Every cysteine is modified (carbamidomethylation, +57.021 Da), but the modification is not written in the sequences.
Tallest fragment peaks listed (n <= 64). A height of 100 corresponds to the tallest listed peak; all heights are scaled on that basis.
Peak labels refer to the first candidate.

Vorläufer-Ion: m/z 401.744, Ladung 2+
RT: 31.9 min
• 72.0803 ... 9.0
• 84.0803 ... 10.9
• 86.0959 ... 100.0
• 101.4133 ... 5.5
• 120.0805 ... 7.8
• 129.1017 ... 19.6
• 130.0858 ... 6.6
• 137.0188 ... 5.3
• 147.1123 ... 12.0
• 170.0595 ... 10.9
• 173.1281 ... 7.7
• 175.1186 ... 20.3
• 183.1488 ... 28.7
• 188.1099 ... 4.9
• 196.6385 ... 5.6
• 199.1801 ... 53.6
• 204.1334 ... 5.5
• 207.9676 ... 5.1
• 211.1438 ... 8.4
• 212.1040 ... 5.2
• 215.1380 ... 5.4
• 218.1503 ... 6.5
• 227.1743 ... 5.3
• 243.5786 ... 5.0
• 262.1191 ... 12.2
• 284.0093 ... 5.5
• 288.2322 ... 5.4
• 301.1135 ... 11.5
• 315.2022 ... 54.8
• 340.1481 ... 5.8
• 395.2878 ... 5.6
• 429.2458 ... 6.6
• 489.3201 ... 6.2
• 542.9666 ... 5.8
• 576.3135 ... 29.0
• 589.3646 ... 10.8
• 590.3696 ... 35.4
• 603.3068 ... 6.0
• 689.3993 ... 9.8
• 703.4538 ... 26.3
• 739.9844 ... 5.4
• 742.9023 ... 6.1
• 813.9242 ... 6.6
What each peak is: imm. K-NH3 = 84.0803 | imm. L/I = 86.0959 | imm. F = 120.0805 | y(1)-H2O = 129.1017 | y(1)-NH3 = 130.0858 | y(1) = 147.1123 | a(2) = 199.1801 | internal NP = 212.1040 | y(2) = 218.1503 | b(2) = 227.1743 | internal FN = 262.1191 | y(3) = 315.2022 | y(4) = 429.2458 | y(5) = 576.3135 | y(6) = 689.3993
Hits: {"LIFNPAK": "99%"}
Molecular formula: C39H63N9O9; Calculated mass: 801.4749 Da; Matched intensity: 56%; Backbone bonds with an ion: 6 of 6; Order taken from the database: none

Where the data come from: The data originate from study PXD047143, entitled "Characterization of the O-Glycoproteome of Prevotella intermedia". This sample is of Prevotella intermedia ATCC 25611 = DSM 20706 origin. enzyme=trypsin. For these measurements the instrument was Orbitrap Fusion Lumos.